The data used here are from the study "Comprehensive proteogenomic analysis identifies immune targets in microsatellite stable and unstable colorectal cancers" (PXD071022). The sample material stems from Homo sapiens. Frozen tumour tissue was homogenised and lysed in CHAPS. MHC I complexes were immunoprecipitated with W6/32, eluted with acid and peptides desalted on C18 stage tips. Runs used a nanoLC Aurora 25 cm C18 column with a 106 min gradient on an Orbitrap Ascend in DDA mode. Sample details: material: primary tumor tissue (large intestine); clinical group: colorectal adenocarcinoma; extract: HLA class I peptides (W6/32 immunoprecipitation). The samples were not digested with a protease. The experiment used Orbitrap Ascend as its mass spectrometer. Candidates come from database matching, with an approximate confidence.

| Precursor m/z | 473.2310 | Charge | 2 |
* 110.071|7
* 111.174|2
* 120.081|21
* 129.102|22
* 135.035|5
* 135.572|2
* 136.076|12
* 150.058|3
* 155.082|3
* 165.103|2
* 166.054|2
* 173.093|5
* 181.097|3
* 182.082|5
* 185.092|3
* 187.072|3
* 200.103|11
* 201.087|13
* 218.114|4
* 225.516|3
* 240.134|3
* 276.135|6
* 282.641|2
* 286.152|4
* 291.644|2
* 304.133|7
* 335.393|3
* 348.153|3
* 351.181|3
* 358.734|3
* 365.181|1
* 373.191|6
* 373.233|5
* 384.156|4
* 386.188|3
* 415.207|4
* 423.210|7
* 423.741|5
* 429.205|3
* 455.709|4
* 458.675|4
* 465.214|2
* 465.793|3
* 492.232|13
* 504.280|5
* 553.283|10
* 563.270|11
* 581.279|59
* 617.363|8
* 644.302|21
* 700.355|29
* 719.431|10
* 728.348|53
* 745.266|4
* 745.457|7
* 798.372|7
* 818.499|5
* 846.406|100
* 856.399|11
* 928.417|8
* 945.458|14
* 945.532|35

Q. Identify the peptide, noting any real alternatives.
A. REHSAFQA, 95%

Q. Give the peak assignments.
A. 110.071 (imm H); 120.081 (imm F); 200.103 (y2-H2O); 201.087 (y2-NH3); 218.114 (y2); 286.152 (b2); 348.153 (y3-NH3); 365.181 (y3); 423.210 (b3); 492.232 (b4-H2O); 553.283 (a5); 563.270 (b5-H2O); 581.279 (b5); 700.355 (a6); 728.348 (b6); 856.399 (b7); 945.458 (p)

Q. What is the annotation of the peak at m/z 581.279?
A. m/z 581.279 corresponds to b5, i.e. the first 5 residues (REHSA), charge 1+.

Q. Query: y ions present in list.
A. y2 and y3.

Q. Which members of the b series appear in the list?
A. b2, b3, b5, b6 and b7.